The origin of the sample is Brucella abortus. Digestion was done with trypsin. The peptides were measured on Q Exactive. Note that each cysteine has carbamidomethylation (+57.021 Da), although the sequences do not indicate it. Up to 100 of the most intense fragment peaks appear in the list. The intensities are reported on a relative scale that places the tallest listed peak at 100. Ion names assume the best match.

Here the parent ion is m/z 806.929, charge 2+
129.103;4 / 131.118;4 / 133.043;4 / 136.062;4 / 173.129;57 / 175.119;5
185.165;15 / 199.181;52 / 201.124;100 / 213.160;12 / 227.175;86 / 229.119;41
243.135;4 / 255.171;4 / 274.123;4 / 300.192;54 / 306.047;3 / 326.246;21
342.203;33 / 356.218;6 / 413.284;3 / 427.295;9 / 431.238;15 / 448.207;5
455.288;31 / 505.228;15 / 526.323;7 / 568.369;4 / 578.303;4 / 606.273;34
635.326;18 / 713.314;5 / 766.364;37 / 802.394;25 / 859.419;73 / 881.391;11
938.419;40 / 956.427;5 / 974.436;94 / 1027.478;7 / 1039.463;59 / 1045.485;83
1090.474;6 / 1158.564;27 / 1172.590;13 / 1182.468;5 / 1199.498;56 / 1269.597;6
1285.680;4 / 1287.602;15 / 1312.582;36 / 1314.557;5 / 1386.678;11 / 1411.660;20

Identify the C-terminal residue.
Lysine, i.e. K.

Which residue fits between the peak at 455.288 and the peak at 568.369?
They sit 113.081 apart, and that matches leucine or isoleucine (L/I) (residue mass 113.084).

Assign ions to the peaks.
448.207 [y4], 505.228 [y5 +G], 606.273 [y6 +T], 802.394 [y8 +PV], 859.419 [y9 +G], 974.436 [y10 +N[Deamidated]], 1045.485 [y11 +A], 1158.564 [y12 +L], 1287.602 [y13 +E], 1386.678 [y14 +V], 227.175 [b2 +LI], 326.246 [b3 +V], 455.288 [b4 +E], 568.369 [b5 +L], 129.103 [y1-H2O], 956.427 [y10-H2O], 1027.478 [y11-H2O], 1269.597 [y13-H2O], 199.181 [a2], 427.295 [a4], 173.129 [internal VT-CO], 185.165 [internal IV-CO], 201.124 [internal VT], 213.160 [internal IV], 229.119 [internal VE], 243.135 [internal EL], 342.203 [internal IVE]

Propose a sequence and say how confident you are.
LIVELAN[Deamidated]GPVTGDADK [99%]

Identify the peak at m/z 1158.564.
m/z 1158.564 is due to y12, that is, the last 12 residues (LANGPVTGDADK), charge 1+.

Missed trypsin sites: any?
Missed cleavages: none.